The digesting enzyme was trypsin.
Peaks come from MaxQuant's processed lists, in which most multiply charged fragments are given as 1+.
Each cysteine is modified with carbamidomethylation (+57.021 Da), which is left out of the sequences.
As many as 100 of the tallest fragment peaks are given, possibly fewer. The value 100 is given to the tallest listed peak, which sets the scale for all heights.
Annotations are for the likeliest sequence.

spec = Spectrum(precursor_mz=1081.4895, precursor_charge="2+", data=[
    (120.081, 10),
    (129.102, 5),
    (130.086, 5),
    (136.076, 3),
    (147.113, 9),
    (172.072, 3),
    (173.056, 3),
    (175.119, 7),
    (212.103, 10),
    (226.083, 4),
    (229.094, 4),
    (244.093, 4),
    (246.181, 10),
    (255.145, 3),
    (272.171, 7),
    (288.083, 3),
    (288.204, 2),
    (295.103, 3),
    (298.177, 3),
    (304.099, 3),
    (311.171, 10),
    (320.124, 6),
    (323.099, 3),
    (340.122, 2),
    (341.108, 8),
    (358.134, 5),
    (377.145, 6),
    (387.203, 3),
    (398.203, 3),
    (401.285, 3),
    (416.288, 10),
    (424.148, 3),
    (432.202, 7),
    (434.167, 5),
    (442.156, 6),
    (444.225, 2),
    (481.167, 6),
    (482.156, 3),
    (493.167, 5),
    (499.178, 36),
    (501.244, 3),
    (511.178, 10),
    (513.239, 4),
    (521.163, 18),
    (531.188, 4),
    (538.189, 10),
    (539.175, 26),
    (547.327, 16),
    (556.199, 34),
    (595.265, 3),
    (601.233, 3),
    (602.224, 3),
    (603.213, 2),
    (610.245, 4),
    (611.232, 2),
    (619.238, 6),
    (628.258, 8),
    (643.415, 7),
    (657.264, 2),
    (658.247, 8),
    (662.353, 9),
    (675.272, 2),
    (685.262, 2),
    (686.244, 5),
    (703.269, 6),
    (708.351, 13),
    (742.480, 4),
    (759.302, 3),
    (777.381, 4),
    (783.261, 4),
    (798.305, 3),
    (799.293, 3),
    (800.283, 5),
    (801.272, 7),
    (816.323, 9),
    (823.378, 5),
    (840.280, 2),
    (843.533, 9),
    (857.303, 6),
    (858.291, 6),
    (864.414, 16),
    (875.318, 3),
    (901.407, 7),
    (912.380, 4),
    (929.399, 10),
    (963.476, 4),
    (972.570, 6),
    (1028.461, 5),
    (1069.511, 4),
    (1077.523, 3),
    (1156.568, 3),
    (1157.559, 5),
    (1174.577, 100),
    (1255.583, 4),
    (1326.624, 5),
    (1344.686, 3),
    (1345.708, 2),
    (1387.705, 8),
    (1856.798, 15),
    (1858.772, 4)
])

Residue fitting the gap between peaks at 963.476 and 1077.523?
The residue matching the gap of 114.047 is asparagine (N), residue mass 114.043.

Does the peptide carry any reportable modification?
Yep: cyclisation to pyroglutamate on the N-terminus.

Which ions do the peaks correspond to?
- 1174.577: y11
- 499.178: b5
- 556.199: b6
- 539.175: b6-NH3
- 547.327: y5
- 864.414: y8
- 311.171: int PNV
- 416.288: y4
- 120.081: imm(F)
- 538.189: b6-H2O
- 212.103: int PN
- 246.181: y2
- 147.113: y1
- 662.353: y6
- 628.258: int PNVSDD
- 801.272: b8-NH3
- 858.291: b9-NH3
- 857.303: b9-H2O
- 442.156: b4
- 703.269: b7
- 320.124: int GFD
- 481.167: b5-H2O
- 377.145: int GGFD
- 358.134: int ENGG
- 800.283: b8-H2O
- 686.244: b7-NH3
- 1157.559: y11-NH3
- 130.086: y1-NH3
- 129.102: y1-H2O
- 226.083: int EN-H2O
- 963.476: y9
- 244.093: int EN
- 229.094: int NGG
- 777.381: y7
- 172.072: int NG
- 424.148: b4-H2O
- 1156.568: y11-H2O
- 482.156: b5-NH3
- 173.056: int DG
- 1077.523: y10
- 1344.686: y13
- 875.318: b9
- 398.203: int PNVS
- 685.262: b7-H2O
- 675.272: a7

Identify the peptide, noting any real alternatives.
(-17.03)-QSENGGFDGIPNVSDDMGIVK (secure)

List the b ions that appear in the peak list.
b4, b5, b6, b7 and b9.

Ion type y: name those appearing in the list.
y1, y2, y4, y5, y6, y7, y8, y9, y10, y11 and y13.

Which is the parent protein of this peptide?
SFRICE_000935 (SFRICE_000935, A0A2H1V9H7, Spodoptera frugiperda), residues 100 to 120; the same sequence is also encoded elsewhere (other genes: 1).

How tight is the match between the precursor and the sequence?
Calculated m/z: 1081.4890; error: +0.5 ppm.